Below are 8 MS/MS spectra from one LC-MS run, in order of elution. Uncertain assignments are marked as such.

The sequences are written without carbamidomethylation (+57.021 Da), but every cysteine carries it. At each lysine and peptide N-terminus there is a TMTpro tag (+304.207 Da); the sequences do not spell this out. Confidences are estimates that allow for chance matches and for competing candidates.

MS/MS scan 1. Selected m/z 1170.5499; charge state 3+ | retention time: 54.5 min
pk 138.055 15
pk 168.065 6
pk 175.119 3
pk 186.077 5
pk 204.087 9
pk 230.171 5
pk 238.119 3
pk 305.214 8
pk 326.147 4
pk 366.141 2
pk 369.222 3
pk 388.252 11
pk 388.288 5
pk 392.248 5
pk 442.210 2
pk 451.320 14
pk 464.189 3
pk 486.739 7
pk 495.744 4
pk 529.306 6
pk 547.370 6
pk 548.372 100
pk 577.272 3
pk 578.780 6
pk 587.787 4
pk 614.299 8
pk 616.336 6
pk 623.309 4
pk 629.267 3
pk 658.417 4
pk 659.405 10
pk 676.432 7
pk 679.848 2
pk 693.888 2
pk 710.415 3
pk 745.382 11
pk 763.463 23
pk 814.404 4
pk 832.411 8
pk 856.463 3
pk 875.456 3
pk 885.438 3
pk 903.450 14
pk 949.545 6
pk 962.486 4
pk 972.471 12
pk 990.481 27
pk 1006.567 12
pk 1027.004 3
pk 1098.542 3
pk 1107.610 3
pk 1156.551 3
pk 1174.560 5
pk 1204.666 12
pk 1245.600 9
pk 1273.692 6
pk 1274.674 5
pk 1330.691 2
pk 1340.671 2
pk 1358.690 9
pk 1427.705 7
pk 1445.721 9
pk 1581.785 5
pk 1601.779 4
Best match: SHSESASPSALSSS[Phospho]PNNLS[Phospho]PTGWSQPK picked at isotope +1 - 0.80; SHSESASPSALSS[Phospho]SPNNLS[Phospho]PTGWSQPK picked at isotope +1 - 0.15
Annotation under the best match:
whole tag: 305.21
int. PNN: 326.15
b1: 392.25
int. PTGW: 442.21
y1: 451.32
b7-H2O^2: 486.74
b7^2: 495.74
b2: 529.31
y2: 548.37
b9-H2O^2: 578.78
b9^2: 587.79
b10-H2O^2: 614.30
b3: 616.34
b10^2: 623.31
y3-H2O: 658.42
y3-NH3: 659.41
y3: 676.43
b11^2: 679.85
y10-H3PO4^2: 693.89
b4: 745.38
y4: 763.46
b5-H2O: 814.40
b5: 832.41
y13-H3PO4^2: 856.46
a6: 875.46
b6-H2O: 885.44
b6: 903.45
y5: 949.55
a7: 962.49
b7-H2O: 972.47
b7: 990.48
y6: 1006.57
y7: 1107.61
b9-H2O: 1156.55
b9: 1174.56
y8: 1204.67
b10: 1245.60
y9-H3PO4: 1273.69
a11: 1330.69
b11-H2O: 1340.67
b11: 1358.69
b12-H2O: 1427.71
b12: 1445.72
b14-H3PO4: 1601.78

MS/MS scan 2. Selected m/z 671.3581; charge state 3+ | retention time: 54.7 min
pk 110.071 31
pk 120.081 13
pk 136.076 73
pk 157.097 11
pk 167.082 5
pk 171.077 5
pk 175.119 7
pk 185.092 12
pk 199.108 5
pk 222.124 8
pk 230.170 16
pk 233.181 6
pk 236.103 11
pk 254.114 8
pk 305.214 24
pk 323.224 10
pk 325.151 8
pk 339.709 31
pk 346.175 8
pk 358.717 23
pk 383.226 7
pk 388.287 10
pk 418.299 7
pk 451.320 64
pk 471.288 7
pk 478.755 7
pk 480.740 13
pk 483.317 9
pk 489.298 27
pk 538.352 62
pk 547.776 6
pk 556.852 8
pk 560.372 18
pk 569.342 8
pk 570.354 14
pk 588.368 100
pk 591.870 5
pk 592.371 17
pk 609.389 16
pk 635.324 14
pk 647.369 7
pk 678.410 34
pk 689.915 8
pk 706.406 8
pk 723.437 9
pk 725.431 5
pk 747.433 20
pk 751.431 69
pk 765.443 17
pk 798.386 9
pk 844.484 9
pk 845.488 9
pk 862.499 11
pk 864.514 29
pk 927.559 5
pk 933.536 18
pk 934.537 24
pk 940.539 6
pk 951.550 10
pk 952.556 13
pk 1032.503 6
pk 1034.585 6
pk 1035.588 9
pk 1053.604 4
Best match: PSVYLSTPSS[Phospho]ASK - 0.90; PSVYLSTPS[Phospho]SASK - 0.05
Formula: C74[13C]14H145N16[15N]4O30P | Precursor error: +0.0 ppm | Cleavages seen: 9 of 12
Annotation under the best match:
Y immonium: 136.08
int. PS-CO: 157.10
int. PS-H2O: 167.08
int. PS: 185.09
int. TP: 199.11
whole tag: 305.21
y4-H3PO4^2: 339.71
y5-H3PO4^2: 383.23
y1: 451.32
b2-H2O: 471.29
y6^2: 480.74
b2: 489.30
y2: 538.35
a3: 560.37
b3-H2O: 570.35
b3: 588.37
y3: 609.39
y4-H3PO4: 678.41
a4: 723.44
b4: 751.43
y5-H3PO4: 765.44
y6-H3PO4: 862.50
b5: 864.51
b6-H2O: 933.54
b6: 951.55
b7-H2O: 1034.59

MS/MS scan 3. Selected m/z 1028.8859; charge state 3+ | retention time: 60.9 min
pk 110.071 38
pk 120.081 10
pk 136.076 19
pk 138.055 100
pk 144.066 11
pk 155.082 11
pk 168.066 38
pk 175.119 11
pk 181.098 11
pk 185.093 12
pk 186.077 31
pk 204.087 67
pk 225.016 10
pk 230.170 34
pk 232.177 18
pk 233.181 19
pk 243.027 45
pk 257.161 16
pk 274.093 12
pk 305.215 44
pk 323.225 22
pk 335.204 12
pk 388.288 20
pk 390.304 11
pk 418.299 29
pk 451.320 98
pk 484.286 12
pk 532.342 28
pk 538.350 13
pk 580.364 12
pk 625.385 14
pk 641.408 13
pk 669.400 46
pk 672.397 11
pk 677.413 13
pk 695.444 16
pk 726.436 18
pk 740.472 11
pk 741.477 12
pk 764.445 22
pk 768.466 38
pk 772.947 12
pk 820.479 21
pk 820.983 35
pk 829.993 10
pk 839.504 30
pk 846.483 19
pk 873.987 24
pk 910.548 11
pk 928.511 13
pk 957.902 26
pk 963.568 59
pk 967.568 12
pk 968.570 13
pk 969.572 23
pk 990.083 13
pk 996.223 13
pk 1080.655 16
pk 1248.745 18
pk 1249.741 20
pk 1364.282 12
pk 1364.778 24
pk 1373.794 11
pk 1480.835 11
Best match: LNHVAAGLVS[Phospho]PS[Phospho]LKSDTSSK picked at isotope +1 - 0.50; LNHVAAGLVS[Phospho]PSLKS[Phospho]DTSSK picked at isotope +1 - 0.50
Annotation under the best match:
H immonium: 110.07
whole tag: 305.22
b3^2: 335.20
a1: 390.30
b1: 418.30
y1: 451.32
b7^2: 484.29
b2: 532.34
y2: 538.35
y3: 625.39
a3: 641.41
b3: 669.40
y4: 726.44
a4: 740.47
a4 iso1: 741.48
b4: 768.47
y10-H3PO4^2: 820.48
y10-H3PO4^2 iso1: 820.98
b5: 839.50
b6: 910.55
b7: 967.57
b7 iso1: 968.57
b8: 1080.66
b10-H3PO4: 1248.75
b10-H3PO4 iso1: 1249.74

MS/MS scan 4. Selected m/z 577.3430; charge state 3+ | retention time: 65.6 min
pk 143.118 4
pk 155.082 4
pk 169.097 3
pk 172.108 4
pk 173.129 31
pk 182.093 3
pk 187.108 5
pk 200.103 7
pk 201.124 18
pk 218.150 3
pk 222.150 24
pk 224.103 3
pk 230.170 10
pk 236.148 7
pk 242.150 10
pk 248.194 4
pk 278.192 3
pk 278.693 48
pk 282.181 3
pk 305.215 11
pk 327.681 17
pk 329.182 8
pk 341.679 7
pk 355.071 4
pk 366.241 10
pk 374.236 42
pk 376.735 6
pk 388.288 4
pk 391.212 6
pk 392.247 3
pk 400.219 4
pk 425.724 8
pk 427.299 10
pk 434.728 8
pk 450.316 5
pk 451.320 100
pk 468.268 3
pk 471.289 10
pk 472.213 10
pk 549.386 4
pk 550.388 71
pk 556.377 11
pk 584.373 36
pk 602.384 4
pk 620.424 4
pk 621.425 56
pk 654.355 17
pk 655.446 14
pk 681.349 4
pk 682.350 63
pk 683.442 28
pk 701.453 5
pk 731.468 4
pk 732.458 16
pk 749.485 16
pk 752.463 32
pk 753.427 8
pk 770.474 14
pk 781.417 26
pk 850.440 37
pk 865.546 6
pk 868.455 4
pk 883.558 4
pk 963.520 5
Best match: S[Phospho]PLVSLQAVK - 0.99
Formula: C63[13C]14H135N14[15N]4O23P | Precursor error: +2.1 ppm | Cleavages seen: 8 of 9
Annotation:
int. VS-H2O: 169.10
int. QA-CO: 172.11
int. SL-CO: 173.13
int. VS: 187.11
int. QA: 200.10
int. SL: 201.12
int. LQ: 242.15
whole tag: 305.22
int. SLQ: 329.18
int. SLQA: 400.22
y1: 451.32
b2-H3PO4: 471.29
b1: 472.21
y2: 550.39
b3-H3PO4: 584.37
y3: 621.43
a3: 654.36
b3: 682.35
b4-H3PO4: 683.44
y4-H2O: 731.47
y4-NH3: 732.46
y4: 749.49
a4: 753.43
b5-H3PO4: 770.47
b4: 781.42
b5-H2O: 850.44
b5: 868.46
b6-H3PO4: 883.56
b6-H2O: 963.52

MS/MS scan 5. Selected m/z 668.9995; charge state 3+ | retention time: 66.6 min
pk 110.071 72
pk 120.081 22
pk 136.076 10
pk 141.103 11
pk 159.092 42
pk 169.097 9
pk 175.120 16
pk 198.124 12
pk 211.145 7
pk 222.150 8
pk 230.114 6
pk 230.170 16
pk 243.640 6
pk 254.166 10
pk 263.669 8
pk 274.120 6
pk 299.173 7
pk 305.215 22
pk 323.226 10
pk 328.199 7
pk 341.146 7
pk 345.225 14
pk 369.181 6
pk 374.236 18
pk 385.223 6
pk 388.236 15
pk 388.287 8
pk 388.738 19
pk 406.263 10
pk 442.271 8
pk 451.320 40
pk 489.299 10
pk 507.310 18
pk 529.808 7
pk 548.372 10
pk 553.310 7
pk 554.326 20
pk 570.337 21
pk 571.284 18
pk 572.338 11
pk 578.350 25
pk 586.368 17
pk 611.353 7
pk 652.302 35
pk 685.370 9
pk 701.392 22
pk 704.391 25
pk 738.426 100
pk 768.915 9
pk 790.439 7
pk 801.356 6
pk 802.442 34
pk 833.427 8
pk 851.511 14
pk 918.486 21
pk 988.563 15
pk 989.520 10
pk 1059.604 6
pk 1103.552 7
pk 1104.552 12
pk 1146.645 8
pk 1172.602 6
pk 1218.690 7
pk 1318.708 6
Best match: TTAGS[Phospho]VDWTDQLGLR picked at isotope +1 - 0.99
Formula: C77[13C]7H136N21[15N]2O31P | Cleavages seen: 9 of 14
Annotation:
W immonium: 159.09
y1: 175.12
int. TAG: 230.11
int. QLG: 299.17
whole tag: 305.22
y3-NH3: 328.20
y3: 345.23
b1: 406.26
b2-H2O: 489.30
b2: 507.31
b3: 578.35
y5: 586.37
y6: 701.39
b5-H3PO4: 704.39
y7: 802.44
b7-H3PO4: 918.49
y9: 1103.55
y9 iso1: 1104.55

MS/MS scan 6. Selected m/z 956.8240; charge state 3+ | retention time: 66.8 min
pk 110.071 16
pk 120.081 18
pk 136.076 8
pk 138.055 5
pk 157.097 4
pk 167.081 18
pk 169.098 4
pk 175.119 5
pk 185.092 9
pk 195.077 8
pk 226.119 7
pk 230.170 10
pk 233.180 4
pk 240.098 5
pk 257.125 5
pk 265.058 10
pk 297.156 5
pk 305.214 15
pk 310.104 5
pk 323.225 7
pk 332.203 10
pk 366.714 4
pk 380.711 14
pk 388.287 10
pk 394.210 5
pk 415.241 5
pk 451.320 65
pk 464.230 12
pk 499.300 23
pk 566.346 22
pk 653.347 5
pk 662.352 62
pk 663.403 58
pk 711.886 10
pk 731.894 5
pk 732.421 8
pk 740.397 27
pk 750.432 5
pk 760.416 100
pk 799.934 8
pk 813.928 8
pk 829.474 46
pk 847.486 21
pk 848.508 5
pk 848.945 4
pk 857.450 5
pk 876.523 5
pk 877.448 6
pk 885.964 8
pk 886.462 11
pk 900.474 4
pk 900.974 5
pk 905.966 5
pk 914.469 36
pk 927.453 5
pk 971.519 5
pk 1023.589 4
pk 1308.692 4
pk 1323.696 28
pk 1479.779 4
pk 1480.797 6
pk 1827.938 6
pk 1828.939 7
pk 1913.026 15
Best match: RQSSIFGGADVGFSGGIPS[Phospho]PDK picked at isotope +1 - 0.99
Formula: C111[13C]14H198N29[15N]4O41P | Cleavages seen: 13 of 21
Annotation:
F immonium: 120.08
int. VG: 157.10
int. PS[Phospho]: 265.06
whole tag: 305.21
y3^2: 332.20
y4-H3PO4^2: 366.71
y5-H3PO4^2: 415.24
y1: 451.32
y5^2: 464.23
y2: 566.35
b10-H2O^2: 653.35
b10^2: 662.35
y3: 663.40
b11^2: 711.89
y4-H3PO4: 732.42
b12^2: 740.40
b13^2: 813.93
y5-H3PO4: 829.47
b14^2: 857.45
b5: 876.52
b15-NH3^2: 877.45
b15^2: 885.96
b15^2 iso1: 886.46
b16^2: 914.47
y5: 927.45
b6: 1023.59
b10: 1323.70
b12: 1479.78
b16: 1827.94
b16 iso1: 1828.94

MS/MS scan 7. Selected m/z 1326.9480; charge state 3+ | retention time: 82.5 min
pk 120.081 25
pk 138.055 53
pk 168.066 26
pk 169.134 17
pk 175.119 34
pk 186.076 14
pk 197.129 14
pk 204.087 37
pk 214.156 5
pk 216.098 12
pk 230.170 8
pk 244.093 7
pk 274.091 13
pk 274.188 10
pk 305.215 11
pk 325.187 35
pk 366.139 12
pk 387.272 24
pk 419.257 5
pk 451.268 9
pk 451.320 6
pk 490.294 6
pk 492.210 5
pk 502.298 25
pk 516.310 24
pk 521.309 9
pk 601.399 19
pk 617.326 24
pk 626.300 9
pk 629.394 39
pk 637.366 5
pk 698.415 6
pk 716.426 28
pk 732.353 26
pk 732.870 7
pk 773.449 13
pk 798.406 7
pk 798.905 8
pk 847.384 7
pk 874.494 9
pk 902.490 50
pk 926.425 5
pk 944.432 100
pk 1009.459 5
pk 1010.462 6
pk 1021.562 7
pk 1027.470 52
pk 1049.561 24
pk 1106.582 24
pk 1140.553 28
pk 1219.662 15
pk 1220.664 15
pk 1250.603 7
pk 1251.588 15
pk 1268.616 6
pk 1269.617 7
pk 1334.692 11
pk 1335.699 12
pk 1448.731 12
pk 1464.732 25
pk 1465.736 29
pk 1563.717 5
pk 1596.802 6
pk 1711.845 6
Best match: PNISGEFGLDNFDSQFTNEPVQLT[Phospho]PDDDDIVR - 0.98
Formula: C164[13C]7H258N41[15N]2O64P | Precursor error: +1.3 ppm | Cleavages seen: 18 of 31
Annotation:
F immonium: 120.08
int. PV-CO: 169.13
y1: 175.12
int. PV: 197.13
int. SQ: 216.10
int. NE: 244.09
y2: 274.19
whole tag: 305.22
int. PVQ: 325.19
y3: 387.27
int. FTNE: 492.21
y4: 502.30
b2: 516.31
a3: 601.40
y5: 617.33
b3: 629.39
b4-H2O: 698.42
b4: 716.43
y6: 732.35
y13-H3PO4^2: 732.87
b5: 773.45
y7: 847.38
a6: 874.49
b6: 902.49
y8-H2O: 926.43
y8: 944.43
a7: 1021.56
b7: 1049.56
b8: 1106.58
y10-H3PO4: 1140.55
b9: 1219.66
b9 iso1: 1220.66
y11-H3PO4: 1268.62
y11-H3PO4 iso1: 1269.62
b10: 1334.69
b10 iso1: 1335.70
b11: 1448.73
y13-H3PO4: 1464.73
y13-H3PO4 iso1: 1465.74

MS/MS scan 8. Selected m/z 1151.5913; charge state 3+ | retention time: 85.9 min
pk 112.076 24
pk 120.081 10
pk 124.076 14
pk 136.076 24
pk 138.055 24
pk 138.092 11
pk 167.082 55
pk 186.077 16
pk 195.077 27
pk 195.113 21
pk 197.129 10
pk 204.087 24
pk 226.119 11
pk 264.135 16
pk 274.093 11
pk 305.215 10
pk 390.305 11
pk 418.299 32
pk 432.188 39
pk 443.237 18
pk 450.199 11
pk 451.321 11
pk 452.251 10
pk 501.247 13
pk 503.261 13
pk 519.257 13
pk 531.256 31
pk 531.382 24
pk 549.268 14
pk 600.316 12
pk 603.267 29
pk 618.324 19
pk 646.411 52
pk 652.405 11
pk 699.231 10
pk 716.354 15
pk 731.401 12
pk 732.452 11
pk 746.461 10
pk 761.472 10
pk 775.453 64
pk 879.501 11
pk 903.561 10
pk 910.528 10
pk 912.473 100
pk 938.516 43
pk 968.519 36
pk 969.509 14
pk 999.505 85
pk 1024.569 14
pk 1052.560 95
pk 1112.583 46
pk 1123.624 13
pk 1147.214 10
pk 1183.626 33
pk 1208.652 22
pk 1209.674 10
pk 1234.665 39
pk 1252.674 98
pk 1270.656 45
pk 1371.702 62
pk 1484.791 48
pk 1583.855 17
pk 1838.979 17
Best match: LLDEYNVTPS[Phospho]PPGTVLTSALSPVICGPNR picked at isotope +1 - 0.95
Formula: C143[13C]7H245N36[15N]2O50PS | Cleavages seen: 20 of 28
Annotation:
Y immonium: 136.08
int. PP: 195.11
int. PV: 197.13
whole tag: 305.22
a1: 390.31
b1: 418.30
y4: 443.24
int. PPGTV: 452.25
b2: 531.38
y5: 603.27
b3: 646.41
y6: 716.35
b4: 775.45
y8: 912.47
b5: 938.52
y19^2: 968.52
y9: 999.51
a6: 1024.57
b6: 1052.56
y10: 1112.58
y11: 1183.63
b8-H2O: 1234.67
b8: 1252.67
y12: 1270.66
y13: 1371.70
y14: 1484.79
y15: 1583.86
y18: 1838.98

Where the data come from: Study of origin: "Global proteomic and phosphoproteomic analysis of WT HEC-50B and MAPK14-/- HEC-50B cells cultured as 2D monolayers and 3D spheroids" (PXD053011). organism=Homo sapiens. Recorded for this sample: strain: HEC-50B; material: cells; time: 12 days culture; extract: phosphopeptides (Fe-NTA enrichment); mixed conditions: wild type and MAPK14 knockout, 2D monolayer and 3D spheroid; fraction: 2. Digest: trypsin. Instrument: Orbitrap Exploris 480, HCD.